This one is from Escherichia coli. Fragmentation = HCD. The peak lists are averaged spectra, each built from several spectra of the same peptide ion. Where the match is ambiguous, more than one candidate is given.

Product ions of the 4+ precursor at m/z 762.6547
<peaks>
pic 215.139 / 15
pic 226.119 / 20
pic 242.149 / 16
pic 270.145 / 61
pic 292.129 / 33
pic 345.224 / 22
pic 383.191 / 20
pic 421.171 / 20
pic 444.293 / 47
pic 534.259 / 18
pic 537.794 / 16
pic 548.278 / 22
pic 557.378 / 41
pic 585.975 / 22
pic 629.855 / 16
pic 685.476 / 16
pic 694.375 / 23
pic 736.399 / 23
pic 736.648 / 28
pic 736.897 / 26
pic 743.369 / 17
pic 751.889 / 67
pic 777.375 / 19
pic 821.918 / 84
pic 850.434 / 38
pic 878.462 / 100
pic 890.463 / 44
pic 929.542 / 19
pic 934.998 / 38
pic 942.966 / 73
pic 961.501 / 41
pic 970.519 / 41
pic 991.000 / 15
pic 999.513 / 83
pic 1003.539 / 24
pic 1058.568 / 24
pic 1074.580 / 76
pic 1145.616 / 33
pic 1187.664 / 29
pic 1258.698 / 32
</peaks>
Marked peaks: 345.224 y3; 444.293 y4; 557.378 y5; 685.476 y6; 929.542 y8; 1145.616 y10; 1258.698 y11; 629.855 y11^2; 694.375 y12^2; 751.889 y13^2; 292.129 b2; 421.171 b3; 534.259 b4; 777.375 b6; 890.463 b7; 1003.539 b8; 1074.580 b9; 537.794 b9^2; 1187.664 b10; 743.369 y13-NH3^2
ID: YQELKDIIAILGM(cam)DELSEEDKLVVAR [98%]
Mods: carbamidomethylation on M13 | Explained intensity: 44% | Order not shown by the fragments: Y1-Q2, K5-D6, L11-M13, S17-E18, E19-D20, V24-R26